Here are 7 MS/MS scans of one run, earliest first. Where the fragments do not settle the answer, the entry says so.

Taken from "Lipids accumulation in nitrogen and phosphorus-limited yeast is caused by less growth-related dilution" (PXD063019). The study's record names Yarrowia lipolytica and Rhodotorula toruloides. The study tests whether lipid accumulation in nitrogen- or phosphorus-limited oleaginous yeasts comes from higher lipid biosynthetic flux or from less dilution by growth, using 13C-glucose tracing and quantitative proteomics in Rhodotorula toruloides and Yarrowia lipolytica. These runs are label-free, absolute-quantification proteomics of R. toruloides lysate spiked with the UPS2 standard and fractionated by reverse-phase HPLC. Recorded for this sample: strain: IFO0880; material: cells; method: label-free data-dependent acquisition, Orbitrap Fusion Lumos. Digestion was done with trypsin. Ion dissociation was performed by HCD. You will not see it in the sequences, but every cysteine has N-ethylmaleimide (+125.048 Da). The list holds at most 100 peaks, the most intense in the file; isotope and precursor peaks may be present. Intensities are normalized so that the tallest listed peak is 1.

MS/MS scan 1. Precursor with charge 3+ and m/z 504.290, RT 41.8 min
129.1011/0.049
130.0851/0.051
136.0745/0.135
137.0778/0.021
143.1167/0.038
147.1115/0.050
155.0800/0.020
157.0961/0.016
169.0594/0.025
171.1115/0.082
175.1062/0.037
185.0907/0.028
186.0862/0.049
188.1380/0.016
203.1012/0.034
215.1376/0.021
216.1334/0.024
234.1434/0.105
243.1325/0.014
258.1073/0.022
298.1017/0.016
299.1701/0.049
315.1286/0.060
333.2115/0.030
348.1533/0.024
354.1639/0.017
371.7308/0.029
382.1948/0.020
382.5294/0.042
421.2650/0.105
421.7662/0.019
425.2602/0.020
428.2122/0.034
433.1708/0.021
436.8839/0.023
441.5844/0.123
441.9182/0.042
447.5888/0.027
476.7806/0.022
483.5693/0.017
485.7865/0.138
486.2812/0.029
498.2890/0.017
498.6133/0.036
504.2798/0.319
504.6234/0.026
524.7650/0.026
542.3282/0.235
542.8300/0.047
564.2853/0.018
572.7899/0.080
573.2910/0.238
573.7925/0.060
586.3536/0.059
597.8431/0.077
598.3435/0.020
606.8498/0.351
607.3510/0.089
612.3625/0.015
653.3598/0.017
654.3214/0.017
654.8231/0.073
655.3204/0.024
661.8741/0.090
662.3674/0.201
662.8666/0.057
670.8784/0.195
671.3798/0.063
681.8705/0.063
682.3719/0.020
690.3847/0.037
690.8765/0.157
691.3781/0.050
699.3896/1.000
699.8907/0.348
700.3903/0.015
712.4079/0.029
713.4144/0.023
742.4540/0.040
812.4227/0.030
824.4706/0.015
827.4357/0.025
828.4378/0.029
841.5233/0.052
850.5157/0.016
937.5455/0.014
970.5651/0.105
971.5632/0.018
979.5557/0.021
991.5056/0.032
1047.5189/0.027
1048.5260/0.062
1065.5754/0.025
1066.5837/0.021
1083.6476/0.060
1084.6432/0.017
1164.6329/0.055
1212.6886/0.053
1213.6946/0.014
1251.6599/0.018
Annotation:
- y1 +K, 147.11
- y2 +S, 234.14
- y3 +V, 333.21
- y6 +PGV, 586.35
- y7 +R, 742.45
- y7++, 371.73
- y8 +V, 841.52
- y8++, 421.27
- y9 +E, 970.57
- y9++, 485.79
- y10 +I, 1083.65
- y10++, 542.33
- y11 +E, 1212.69
- y11++, 606.85
- y12++ +Q, 670.88
- y12+++, 447.59
- y13++ +G, 699.39
- b2 +LG, 171.11
- b3 +Q, 299.17
- b4 +E, 428.21
- y1-H2O, 129.10
- y1-NH3, 130.09
- y2-H2O, 216.13
- y9-H2O++, 476.78
- y11-H2O++, 597.84
- y12-H2O++, 661.87
- y12-NH3++, 662.37
- y13-H2O++, 690.38
- y13-NH3++, 690.88
- a2, 143.12
- p-H2O+++, 498.29
- p-NH3+++, 498.61
- internal PG, 155.08
- internal GV, 157.10
- internal GQ, 186.09
- internal EI-CO, 215.14
- internal EI, 243.13
- internal QE, 258.11
- internal GQE, 315.13
- y8++ iso1, 421.77
- y10++ iso1, 542.83
- y11-H2O++ iso1, 598.34
- y11++ iso1, 607.35
- y12-NH3++ iso1, 662.87
- y12++ iso1, 671.38
- y13-NH3++ iso1, 691.38
- y13++ iso1, 699.89
- y13++ iso2, 700.39
- y9 iso1, 971.56
- y10 iso1, 1084.64
- y11 iso1, 1213.69
Assignment: LGQEIEVRPGVVSK, probability 0.99
Modifications: none
Monoisotopic mass: 1509.8515 Da
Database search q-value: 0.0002
Likely also present: TTYPGYDTSVHLR, 3+, precursor 503.91. Ions: b2 203.10, y3 425.26, y6 712.41, y7 827.44, y9 1047.52

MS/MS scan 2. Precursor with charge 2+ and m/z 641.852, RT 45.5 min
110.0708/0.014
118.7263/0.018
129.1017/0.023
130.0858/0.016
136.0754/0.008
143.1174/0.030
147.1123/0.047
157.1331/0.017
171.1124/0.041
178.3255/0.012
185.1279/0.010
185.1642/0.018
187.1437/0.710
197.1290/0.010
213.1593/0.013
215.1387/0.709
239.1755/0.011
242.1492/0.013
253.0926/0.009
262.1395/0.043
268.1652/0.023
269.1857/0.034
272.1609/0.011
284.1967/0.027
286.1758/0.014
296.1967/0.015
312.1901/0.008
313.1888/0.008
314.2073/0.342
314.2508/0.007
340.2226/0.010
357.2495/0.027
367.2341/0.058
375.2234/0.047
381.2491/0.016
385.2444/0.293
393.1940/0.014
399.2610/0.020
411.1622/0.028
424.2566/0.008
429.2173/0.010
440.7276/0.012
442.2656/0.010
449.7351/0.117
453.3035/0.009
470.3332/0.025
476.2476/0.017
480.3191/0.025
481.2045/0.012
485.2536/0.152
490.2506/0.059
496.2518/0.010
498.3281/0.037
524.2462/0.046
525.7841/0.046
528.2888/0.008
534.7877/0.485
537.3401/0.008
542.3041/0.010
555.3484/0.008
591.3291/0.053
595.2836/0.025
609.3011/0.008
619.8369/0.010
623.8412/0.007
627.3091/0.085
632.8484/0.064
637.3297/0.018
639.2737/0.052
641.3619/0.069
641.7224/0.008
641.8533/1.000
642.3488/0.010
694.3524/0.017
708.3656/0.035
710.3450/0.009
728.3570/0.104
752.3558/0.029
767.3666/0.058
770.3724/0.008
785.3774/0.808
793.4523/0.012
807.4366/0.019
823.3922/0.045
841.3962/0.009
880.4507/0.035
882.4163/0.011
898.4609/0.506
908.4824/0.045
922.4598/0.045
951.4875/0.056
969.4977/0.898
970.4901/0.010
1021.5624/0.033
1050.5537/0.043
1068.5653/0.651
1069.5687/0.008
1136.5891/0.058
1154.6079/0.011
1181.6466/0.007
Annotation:
- y1 +K, 147.11
- y2 +D, 262.14
- y3 +L, 375.22
- y4 +D, 490.25
- y5 +H, 627.31
- y6 +T, 728.36
- y7 +G, 785.38
- y7++, 393.19
- y8 +I, 898.46
- y8++, 449.74
- y9 +A, 969.50
- y9++, 485.25
- y10 +V, 1068.57
- y10++, 534.79
- y11 +L, 1181.65
- y11++, 591.33
- b2 +TL, 215.14
- b3 +V, 314.21
- b4 +A, 385.24
- b5 +I, 498.33
- b6 +G, 555.35
- b8 +TH, 793.45
- b9 +D, 908.48
- b10 +L, 1021.56
- b11 +D, 1136.59
- y1-H2O, 129.10
- y1-NH3, 130.09
- y5-H2O, 609.30
- y6-H2O, 710.35
- y7-H2O, 767.37
- y8-H2O, 880.45
- y8-H2O++, 440.73
- y9-H2O, 951.49
- y9-H2O++, 476.25
- y10-H2O, 1050.55
- y10-H2O++, 525.78
- b2-H2O, 197.13
- b3-H2O, 296.20
- b4-H2O, 367.23
- b5-H2O, 480.32
- b6-H2O, 537.34
- a2, 187.14
- a4, 357.25
- a5, 470.33
- p-H2O++, 632.85
- p++, 641.85
- internal VA-CO, 143.12
- internal AI-CO, 157.13
- internal VA, 171.11
- internal AI, 185.13
- internal LV-CO, 185.16
- internal LV, 213.16
- internal AIG, 242.15
- internal HD, 253.09
- internal IGT, 272.16
- internal LVA, 284.20
- internal GTHD, 411.16
- internal HDLD, 481.20
- imm(H), 110.07
- p++ iso1, 642.35
- y10 iso1, 1069.57
Assignment: TLVAIGTHDLDK, probability 0.99
Modifications: none
Monoisotopic mass: 1281.6929 Da
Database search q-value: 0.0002

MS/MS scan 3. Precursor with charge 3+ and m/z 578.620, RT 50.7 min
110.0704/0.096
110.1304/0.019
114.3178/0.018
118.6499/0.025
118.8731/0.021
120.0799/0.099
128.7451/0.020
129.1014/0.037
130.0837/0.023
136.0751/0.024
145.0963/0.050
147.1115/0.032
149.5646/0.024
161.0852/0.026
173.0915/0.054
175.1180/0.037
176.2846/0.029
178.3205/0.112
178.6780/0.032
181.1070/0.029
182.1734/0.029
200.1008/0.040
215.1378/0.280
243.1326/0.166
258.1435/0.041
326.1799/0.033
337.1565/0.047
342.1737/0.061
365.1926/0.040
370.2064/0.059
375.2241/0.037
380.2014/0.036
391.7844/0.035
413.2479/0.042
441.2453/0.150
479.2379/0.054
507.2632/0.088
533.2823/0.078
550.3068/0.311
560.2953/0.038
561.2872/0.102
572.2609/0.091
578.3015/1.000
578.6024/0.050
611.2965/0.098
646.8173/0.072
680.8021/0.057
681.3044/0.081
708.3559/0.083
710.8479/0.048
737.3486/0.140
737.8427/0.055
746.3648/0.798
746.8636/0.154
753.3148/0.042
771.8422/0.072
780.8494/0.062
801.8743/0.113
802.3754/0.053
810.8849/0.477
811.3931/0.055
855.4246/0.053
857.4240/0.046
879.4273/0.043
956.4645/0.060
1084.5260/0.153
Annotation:
- y1 +K, 147.11
- y3 +VE, 375.22
- y5 +GE, 561.29
- y6 +F, 708.36
- y7 +F, 855.42
- y8 +T, 956.46
- y10 +GA, 1084.53
- y11++ +H, 611.30
- y12++ +A, 646.82
- y13++ +Q, 710.85
- y14++ +A, 746.36
- y15++ +E, 810.88
- b2 +LE, 243.13
- b9, 879.43
- y1-H2O, 129.10
- y1-NH3, 130.08
- y2-H2O, 258.14
- y14-H2O++, 737.35
- y15-H2O++, 801.87
- a2, 215.14
- internal AT-CO, 145.10
- internal AT, 173.09
- internal AQ, 200.10
- imm(H), 110.07
- imm(F), 120.08
- y14++ iso1, 746.86
- y15-H2O++ iso1, 802.38
- y15++ iso1, 811.39
Assignment: LEAQAHGATFFGEVEK, probability 0.99
Modifications: none
Monoisotopic mass: 1732.8420 Da
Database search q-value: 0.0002

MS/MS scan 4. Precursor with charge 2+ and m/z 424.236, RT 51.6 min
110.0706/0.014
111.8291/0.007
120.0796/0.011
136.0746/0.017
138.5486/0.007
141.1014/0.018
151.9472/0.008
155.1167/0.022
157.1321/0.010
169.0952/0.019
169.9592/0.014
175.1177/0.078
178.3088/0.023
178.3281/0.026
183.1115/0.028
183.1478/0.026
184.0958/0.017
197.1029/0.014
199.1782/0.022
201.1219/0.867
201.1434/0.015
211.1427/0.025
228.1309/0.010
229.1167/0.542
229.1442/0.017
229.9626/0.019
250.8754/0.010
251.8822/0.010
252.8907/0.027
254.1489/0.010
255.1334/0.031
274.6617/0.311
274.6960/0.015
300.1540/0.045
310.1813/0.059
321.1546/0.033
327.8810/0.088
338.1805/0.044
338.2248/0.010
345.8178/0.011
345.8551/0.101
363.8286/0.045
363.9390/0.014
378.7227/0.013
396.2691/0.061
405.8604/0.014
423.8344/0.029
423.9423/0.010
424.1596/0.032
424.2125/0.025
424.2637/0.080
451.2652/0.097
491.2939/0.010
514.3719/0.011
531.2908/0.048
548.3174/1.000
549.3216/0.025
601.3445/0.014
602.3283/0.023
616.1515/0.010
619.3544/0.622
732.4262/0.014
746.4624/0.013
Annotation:
- y1 +R, 175.12
- y2 +Y, 338.18
- y3 +L, 451.27
- y4 +P, 548.32
- y4++, 274.66
- y5 +A, 619.35
- y5++, 310.18
- y6 +L, 732.43
- b2 +DL, 229.12
- b3 +A, 300.15
- y2-NH3, 321.15
- y4-NH3, 531.29
- y5-NH3, 602.33
- a2, 201.12
- internal AP-CO, 141.10
- internal AP, 169.10
- internal PL-CO, 183.15
- internal PL, 211.14
- imm(Y), 136.07
- y4 iso1, 549.32
Assignment: DLAPLYR, probability 0.99
Modifications: none
Monoisotopic mass: 846.4600 Da
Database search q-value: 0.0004

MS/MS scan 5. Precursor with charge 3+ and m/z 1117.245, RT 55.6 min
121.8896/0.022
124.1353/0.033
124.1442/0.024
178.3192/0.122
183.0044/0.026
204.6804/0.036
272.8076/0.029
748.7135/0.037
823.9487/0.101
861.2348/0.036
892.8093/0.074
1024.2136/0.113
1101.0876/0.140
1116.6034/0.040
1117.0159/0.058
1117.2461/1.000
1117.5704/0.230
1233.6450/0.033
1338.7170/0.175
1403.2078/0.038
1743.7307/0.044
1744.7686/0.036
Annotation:
- y15++, 823.95
- y21++, 1101.09
- y23++ +QH, 1233.65
- y25++ +PL, 1338.72
- p+++, 1117.25
Assignment: [Gln->pyro-Glu]-QPAPPAEPLQHPAGSIEPPATRPVQTPTQPTR, probability 0.60; or anything else, probability 0.40

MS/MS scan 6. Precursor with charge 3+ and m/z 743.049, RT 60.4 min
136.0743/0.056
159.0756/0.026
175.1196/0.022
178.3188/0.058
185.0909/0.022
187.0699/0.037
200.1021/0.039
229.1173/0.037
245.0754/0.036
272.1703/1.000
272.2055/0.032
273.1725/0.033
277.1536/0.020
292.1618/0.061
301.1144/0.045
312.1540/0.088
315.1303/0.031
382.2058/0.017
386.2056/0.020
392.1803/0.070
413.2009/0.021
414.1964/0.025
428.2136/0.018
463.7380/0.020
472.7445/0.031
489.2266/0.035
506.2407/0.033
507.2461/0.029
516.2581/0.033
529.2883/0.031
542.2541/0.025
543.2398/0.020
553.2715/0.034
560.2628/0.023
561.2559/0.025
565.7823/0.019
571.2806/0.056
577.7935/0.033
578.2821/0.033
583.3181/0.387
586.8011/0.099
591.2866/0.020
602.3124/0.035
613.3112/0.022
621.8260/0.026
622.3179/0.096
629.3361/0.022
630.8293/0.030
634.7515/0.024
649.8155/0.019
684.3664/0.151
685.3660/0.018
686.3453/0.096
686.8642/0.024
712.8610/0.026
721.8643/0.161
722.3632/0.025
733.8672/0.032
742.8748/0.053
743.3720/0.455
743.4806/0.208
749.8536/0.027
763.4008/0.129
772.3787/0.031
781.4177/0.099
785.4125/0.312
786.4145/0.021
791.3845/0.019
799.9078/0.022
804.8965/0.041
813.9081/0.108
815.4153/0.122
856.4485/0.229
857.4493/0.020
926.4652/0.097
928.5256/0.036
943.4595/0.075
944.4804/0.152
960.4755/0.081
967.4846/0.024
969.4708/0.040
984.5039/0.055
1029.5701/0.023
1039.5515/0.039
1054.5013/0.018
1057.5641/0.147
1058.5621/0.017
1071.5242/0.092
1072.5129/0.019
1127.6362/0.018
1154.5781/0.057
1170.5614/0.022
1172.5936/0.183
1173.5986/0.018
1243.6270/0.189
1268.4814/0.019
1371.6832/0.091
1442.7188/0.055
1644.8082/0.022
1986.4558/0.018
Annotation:
- y1 +R, 175.12
- y2 +P, 272.17
- y5 +PVD, 583.32
- y5++, 292.16
- y6 +T, 684.37
- y7 +T, 785.41
- y8 +A, 856.45
- y9 +Q, 984.50
- y11 +DA, 1170.56
- b2 +ED, 245.08
- b5 +LGR, 571.28
- b7 +PI, 781.42
- b8 +Y, 944.48
- b8++, 472.74
- b9 +L, 1057.56
- b9++, 529.29
- b10 +D, 1172.59
- b10++, 586.80
- b11 +A, 1243.63
- b11++, 622.32
- b12 +Q, 1371.68
- b12++, 686.35
- b13 +A, 1442.72
- b13++, 721.86
- b15 +TT, 1644.81
- y9-NH3, 967.48
- b5-H2O, 553.27
- b7-H2O, 763.40
- b7-H2O++, 382.21
- b8-H2O, 926.47
- b8-H2O++, 463.74
- b9-H2O, 1039.55
- b10-H2O, 1154.58
- b10-H2O++, 577.79
- b10-NH3++, 578.28
- b11-H2O++, 613.31
- b13-H2O++, 712.86
- b15-H2O++, 813.91
- b18-H2O++, 969.47
- a9, 1029.57
- internal DA-CO, 159.08
- internal DA, 187.07
- internal AQ, 200.10
- internal DL, 229.12
- internal IY, 277.15
- internal PVD, 312.15
- internal DAQ, 315.13
- internal YLD, 392.18
- internal TPVD, 413.20
- internal LDAQ, 428.21
- internal PIYLD, 602.31
- imm(Y), 136.07
- y2 iso1, 273.17
- y6 iso1, 685.37
- b13++ iso1, 722.36
- y7 iso1, 786.41
- y8 iso1, 857.45
- b9 iso1, 1058.56
- b10 iso1, 1173.60
Assignment: EDLGRPIYLDAQATTPVDPR, probability 0.99
Modifications: none
Monoisotopic mass: 2226.1281 Da
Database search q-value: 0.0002
Protein match: cysteine desulfurase (FGENESH: predicted gene_4.213, A0A0K3CHA4)
Species: Rhodotorula toruloides

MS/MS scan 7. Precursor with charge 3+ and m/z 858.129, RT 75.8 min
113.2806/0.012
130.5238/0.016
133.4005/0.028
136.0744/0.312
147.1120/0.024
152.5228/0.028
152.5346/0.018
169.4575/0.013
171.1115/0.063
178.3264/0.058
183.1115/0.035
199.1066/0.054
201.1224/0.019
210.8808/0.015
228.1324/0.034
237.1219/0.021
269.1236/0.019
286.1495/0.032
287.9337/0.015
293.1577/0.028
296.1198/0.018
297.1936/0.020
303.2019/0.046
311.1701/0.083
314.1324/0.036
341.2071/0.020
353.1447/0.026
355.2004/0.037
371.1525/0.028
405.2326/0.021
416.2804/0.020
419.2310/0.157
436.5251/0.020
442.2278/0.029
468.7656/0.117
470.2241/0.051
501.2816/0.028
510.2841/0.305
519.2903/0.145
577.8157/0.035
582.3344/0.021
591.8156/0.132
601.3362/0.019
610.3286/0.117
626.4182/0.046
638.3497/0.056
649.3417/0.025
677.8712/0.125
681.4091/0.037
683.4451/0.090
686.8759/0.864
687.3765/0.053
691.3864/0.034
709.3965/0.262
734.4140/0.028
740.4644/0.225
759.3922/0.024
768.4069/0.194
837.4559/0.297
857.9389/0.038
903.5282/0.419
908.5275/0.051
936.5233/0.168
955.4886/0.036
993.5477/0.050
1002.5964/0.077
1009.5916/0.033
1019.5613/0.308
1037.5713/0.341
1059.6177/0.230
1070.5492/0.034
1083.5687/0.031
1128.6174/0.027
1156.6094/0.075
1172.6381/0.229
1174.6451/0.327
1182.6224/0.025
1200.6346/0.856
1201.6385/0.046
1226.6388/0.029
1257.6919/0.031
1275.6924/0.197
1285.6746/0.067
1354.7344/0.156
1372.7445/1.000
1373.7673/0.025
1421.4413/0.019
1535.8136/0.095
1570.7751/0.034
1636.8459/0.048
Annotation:
- y1 +K, 147.11
- y3 +GV, 303.20
- y6 +PLL, 626.42
- y7 +G, 683.45
- y8 +G, 740.46
- y9 +Y, 903.53
- y10 +V, 1002.60
- y11 +G, 1059.62
- y12 +D, 1174.65
- y13 +T, 1275.69
- y13++, 638.35
- y14 +P, 1372.74
- y14++, 686.88
- y15 +Y, 1535.81
- y15++, 768.41
- y16 +T, 1636.85
- b2 +ER, 286.15
- b5 +PNL, 610.33
- b6 +V, 709.40
- b6++, 355.20
- b7 +Q, 837.46
- b7++, 419.23
- b8 +V, 936.52
- b8++, 468.77
- b9 +T, 1037.57
- b9++, 519.29
- b10 +Y, 1200.63
- b11++ +P, 649.34
- b14 +TDG, 1570.78
- y13-H2O, 1257.69
- y14-H2O, 1354.73
- y14-H2O++, 677.87
- b2-NH3, 269.12
- b6-H2O, 691.39
- b9-H2O, 1019.56
- b9-H2O++, 510.28
- b10-H2O, 1182.62
- b10-H2O++, 591.82
- a5, 582.33
- a8, 908.53
- a10, 1172.64
- internal LG, 171.11
- internal VT-H2O, 183.11
- internal PT, 199.11
- internal VT, 201.12
- internal NL, 228.13
- internal PTD, 314.13
- internal PTDG, 371.15
- internal PTDGV, 470.22
- imm(Y), 136.07
- y14++ iso1, 687.38
- b10 iso1, 1201.64
Assignment: ERPNLVQVTYPTDGVYGGPLLGVK, probability 0.99
Modifications: none
Monoisotopic mass: 2571.3697 Da
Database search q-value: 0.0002